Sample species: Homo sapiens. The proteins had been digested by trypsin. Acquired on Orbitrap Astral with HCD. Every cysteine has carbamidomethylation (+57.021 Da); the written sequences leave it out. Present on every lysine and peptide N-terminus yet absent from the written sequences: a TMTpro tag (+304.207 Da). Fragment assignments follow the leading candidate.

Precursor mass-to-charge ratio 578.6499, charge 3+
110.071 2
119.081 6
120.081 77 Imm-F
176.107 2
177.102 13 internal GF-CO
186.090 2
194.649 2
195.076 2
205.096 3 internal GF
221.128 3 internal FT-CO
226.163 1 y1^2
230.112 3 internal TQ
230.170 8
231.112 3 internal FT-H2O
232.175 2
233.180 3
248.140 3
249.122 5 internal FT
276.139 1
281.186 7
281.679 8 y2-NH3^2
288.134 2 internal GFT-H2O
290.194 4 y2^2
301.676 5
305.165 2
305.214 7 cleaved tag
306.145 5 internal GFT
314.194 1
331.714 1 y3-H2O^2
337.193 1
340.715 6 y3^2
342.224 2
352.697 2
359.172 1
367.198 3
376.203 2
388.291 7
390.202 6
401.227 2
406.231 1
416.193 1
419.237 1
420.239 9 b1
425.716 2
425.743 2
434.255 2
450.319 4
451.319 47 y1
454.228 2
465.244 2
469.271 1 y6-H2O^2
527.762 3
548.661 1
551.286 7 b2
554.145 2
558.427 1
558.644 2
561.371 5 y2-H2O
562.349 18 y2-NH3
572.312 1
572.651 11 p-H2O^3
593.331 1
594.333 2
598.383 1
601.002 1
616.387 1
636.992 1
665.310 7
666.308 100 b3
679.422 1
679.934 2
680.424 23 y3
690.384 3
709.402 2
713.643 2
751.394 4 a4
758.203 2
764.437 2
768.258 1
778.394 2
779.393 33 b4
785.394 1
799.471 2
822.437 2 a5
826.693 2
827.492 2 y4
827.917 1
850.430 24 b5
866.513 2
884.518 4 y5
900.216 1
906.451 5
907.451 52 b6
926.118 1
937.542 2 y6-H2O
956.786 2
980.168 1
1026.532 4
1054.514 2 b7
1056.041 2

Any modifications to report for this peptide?
Modifications to report: none.

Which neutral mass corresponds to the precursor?
Using (m/z − 1.00728) × 3, the mass is 1732.928 Da.

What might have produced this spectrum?
DMDIAGFTQK
Probability: 0.99

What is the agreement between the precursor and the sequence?
The computed m/z is 578.6511; the error is therefore -2.1 ppm.